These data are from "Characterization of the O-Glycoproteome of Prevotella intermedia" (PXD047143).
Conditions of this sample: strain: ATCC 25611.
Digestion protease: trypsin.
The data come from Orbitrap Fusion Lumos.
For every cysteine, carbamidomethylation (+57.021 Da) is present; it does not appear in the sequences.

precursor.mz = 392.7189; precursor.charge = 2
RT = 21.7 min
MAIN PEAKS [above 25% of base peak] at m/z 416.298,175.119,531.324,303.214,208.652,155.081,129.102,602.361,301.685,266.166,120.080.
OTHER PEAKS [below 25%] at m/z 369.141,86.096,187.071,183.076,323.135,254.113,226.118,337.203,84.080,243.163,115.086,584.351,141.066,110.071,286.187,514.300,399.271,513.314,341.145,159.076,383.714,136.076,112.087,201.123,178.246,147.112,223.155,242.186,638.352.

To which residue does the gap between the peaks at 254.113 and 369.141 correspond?
The residue mass of aspartate (D) is 115.027, which matches the gap of 115.028.

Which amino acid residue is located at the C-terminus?
Arginine [R].

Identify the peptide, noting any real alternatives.
[Gln->pyro-Glu]-QAADLKR (99%)

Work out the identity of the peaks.
* 84.080 = immonium K-NH3
* 86.096 = immonium L/I
* 112.087 = immonium R-NH3
* 155.081 = a2
* 159.076 = AD-CO internal
* 175.119 = y1
* 183.076 = b2
* 187.071 = AD internal
* 226.118 = a3
* 242.186 = LK internal
* 254.113 = b3
* 266.166 = y4 2+
* 286.187 = y2-NH3
* 301.685 = y5 2+
* 303.214 = y2
* 337.203 = y6 2+
* 341.145 = a4
* 369.141 = b4
* 383.714 = p-H2O 2+
* 399.271 = y3-NH3
* 416.298 = y3
* 513.314 = y4-H2O
* 514.300 = y4-NH3
* 531.324 = y4
* 584.351 = y5-H2O
* 602.361 = y5

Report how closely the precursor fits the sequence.
The theoretical m/z is 392.7192, which gives an error of -0.8 ppm.

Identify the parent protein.
Outer membrane protein H (PI172_0086, A0AAD1BFQ7), residues 96 to 102; it is shared, with other genes numbering 4.

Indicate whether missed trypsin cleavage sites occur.
Yes, 1; the enzyme did not cut after K6.

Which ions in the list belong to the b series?
b2, b3 and b4.